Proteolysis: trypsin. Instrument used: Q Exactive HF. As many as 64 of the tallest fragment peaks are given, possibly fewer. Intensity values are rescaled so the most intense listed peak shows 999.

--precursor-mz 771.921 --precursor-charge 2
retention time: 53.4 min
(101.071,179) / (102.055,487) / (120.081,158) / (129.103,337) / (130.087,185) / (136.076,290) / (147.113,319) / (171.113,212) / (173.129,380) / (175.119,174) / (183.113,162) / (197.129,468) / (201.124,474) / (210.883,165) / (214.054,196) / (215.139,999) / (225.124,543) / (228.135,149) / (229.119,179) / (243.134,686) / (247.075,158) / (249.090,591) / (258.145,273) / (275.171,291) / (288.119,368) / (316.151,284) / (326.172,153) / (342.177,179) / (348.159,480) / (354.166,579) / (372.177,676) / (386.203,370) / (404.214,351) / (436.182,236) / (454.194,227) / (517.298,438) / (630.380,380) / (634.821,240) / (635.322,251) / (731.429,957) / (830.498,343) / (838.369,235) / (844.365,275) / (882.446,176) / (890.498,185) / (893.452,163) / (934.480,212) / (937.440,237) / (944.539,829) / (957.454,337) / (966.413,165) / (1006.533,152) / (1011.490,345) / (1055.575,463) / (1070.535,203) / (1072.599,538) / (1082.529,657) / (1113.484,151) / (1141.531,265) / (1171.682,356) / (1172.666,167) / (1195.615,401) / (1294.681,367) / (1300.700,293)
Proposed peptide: ELEVQNVTLLEQK
Assignment confidence: 0.99
Explained intensity: 55%
Measured neutral mass: 1541.827 Da
Order not fixed by the main ion series: E1-L2
Identified fragments:
- 101.071: Imm-Q
- 102.055: a1
- 129.103: y1-H2O
- 130.087: y1-NH3
- 147.113: y1
- 173.129: int(VT-CO)
- 183.113: int(VT-H2O)
- 201.124: int(VT)
- 215.139: a2
- 225.124: b2-H2O
- 228.135: int(VQ)
- 229.119: int(EV)
- 243.134: b2
- 258.145: y2-NH3
- 275.171: y2
- 342.177: int(VQN)
- 354.166: b3-H2O
- 372.177: b3
- 386.203: y3-H2O
- 404.214: y3
- 517.298: y4
- 630.380: y5
- 731.429: y6
- 830.498: y7
- 944.539: y8
- 1055.575: y9-NH3
- 1072.599: y9
- 1300.700: y11